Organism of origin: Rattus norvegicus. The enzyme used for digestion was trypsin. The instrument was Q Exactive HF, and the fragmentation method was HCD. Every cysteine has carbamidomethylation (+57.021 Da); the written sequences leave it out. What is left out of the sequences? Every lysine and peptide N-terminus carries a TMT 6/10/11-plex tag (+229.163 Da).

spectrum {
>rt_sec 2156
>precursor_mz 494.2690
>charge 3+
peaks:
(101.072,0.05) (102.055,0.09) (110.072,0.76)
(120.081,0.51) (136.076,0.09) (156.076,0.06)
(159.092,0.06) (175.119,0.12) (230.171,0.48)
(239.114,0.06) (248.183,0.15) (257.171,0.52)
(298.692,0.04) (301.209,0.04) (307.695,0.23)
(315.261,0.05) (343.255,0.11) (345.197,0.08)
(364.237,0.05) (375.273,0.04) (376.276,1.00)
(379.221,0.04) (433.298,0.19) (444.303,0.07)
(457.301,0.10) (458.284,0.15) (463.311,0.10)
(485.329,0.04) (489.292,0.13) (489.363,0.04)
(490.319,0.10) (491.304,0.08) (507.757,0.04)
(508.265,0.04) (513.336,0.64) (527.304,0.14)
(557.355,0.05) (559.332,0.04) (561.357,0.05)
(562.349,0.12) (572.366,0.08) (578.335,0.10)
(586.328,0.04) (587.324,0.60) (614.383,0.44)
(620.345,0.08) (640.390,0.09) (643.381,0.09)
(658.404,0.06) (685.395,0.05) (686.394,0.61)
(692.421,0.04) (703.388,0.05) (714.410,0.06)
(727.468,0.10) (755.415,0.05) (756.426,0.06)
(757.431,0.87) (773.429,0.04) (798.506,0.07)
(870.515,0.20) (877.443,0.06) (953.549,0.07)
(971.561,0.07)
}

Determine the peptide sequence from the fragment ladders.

For the precursor at m/z 494.2690 in charge state 3+, the neutral mass is 1479.785 Da.

Series: y; read from: C-terminus; start: water plus a proton (19.018):
y1 376.276: +357.258 = K(+229.16)
y2 491.304: +115.028 = D
y3 620.345: +129.041 = E
Difference between MH+ and the last y ion: 860.45 = a stretch of undetermined residues

From a start of one proton (1.007), the b ions read from the N-terminal end:
b1 343.255: +342.248 = L/I with the terminal +229.16
b2 457.301: +114.046 = N
b3 643.381: +186.080 = W
b4 714.410: +71.029 = A

b 714.410 plus y 620.345 differs from the neutral mass plus two protons by 147.04 = M(+15.99)

The peptide assignment is INWAM[+15.9949]EDK, for which the calculated mass is 1479.780 Da. Caveat: nothing in these steps tells L from I.

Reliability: 99%
What each peak is: 102.06: imm(E), 159.09: imm(W), 230.17: cleaved tag, 315.26: a1+, 343.26: b1+, 376.28: y1+, 457.30: b2+, 491.30: y2+, 620.35: y3+, 643.38: b3+, 703.39: y4-CH4SO+, 714.41: b4+